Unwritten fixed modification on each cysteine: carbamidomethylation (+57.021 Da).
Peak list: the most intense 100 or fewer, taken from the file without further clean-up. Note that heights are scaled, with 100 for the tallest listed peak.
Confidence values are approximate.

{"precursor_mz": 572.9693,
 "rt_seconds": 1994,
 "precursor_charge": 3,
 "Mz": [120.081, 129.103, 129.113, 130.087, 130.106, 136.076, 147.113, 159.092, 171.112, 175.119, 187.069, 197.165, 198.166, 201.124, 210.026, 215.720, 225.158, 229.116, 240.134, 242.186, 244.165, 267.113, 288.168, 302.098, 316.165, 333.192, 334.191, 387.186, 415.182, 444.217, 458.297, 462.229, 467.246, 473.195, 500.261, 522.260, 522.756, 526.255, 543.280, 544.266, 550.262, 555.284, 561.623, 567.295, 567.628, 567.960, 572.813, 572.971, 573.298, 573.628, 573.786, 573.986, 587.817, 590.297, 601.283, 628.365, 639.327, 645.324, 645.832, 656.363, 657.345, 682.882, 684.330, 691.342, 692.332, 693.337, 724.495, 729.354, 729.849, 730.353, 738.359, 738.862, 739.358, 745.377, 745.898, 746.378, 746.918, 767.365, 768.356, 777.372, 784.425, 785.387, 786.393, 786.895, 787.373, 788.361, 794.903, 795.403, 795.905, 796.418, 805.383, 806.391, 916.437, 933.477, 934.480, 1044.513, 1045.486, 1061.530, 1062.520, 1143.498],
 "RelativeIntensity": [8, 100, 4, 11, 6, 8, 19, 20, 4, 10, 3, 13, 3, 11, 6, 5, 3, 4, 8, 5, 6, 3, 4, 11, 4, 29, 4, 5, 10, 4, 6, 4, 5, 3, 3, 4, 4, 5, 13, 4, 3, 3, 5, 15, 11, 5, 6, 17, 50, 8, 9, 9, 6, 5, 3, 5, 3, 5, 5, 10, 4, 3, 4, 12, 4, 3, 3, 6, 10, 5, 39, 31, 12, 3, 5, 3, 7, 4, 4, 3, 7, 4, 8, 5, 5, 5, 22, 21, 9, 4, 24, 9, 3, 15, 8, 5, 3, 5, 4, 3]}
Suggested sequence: KIGEDIQKNTQEWK (prob. 0.99)
Mods: none
Chemical formula: C75H121N21O25
Monoisotopic mass: 1715.8842 Da
Intensity explained: 71%
Backbone bonds with an ion: 12 of 13
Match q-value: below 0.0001
Source protein: 60S ribosomal protein L12 (Esi_0194_0014, D7FPM0)
Location: 41-54
Order not fixed by the main ion series: G3-E4
Fragment ions: 129.103 is y1-H2O, 738.359 is y12^2+, 738.862 is y12^2+ isotope, 333.192 is y2, 805.383 is y6, 794.903 is y13^2+, 795.403 is y13^2+ isotope, 159.092 is W immonium, 147.113 is y1, 572.971 is parent^3+, 933.477 is y7, 567.295 is parent-NH3^3+, 543.280 is b5, 691.342 is y5, 739.358 is y12^2+ 2nd isotope, 302.098 is int(GED), 201.124 is int(DI-CO), 130.087 is y1-NH3, 567.628 is parent-NH3^3+ isotope, 656.363 is b6, 415.182 is int(IGED), 729.849 is y12-NH3^2+, 795.905 is y13^2+ 2nd isotope, 806.391 is y6 isotope, 786.393 is y13-NH3^2+, 934.480 is y7 isotope, 784.425 is b7, 130.106 is y1-H2O isotope, 587.817 is y9^2+, 729.354 is y12-H2O^2+, 1061.530 is y8, 730.353 is y12-NH3^2+ isotope, 787.373 is y6-H2O, 567.960 is parent-NH3^3+ 2nd isotope, 526.255 is b5-NH3, 467.246 is y7^2+, 786.895 is y13-NH3^2+ isotope, 590.297 is y4, 242.186 is b2, 1044.513 is y8-NH3, 645.832 is y10^2+ isotope, 628.365 is a6, 788.361 is y6-NH3, 645.324 is y10^2+, 316.165 is y2-NH3, 522.756 is y8-NH3^2+, 229.116 is int(DI), 444.217 is y3-H2O, 522.260 is y8-H2O^2+, 171.112 is int(IG), 462.229 is y3, 684.330 is b12-NH3^2+, 916.437 is y7-NH3, 639.327 is b6-NH3, 225.158 is b2-NH3, 187.069 is int(GE), 777.372 is b13-NH3^2+

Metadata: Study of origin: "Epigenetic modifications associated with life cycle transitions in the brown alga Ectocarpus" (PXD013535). The sample was sourced from Ectocarpus siliculosus. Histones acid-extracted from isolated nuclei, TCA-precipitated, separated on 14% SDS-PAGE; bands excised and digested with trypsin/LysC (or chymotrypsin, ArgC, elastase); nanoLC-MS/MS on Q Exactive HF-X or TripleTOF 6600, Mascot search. Sample conditions: strain: Ec32; material: histones from isolated nuclei; extract: acid-extracted histones, SDS-PAGE gel band, protease digest. The proteins underwent trypsin digestion. Fragmentation was carried out by HCD, with Q Exactive HF-X as the instrument.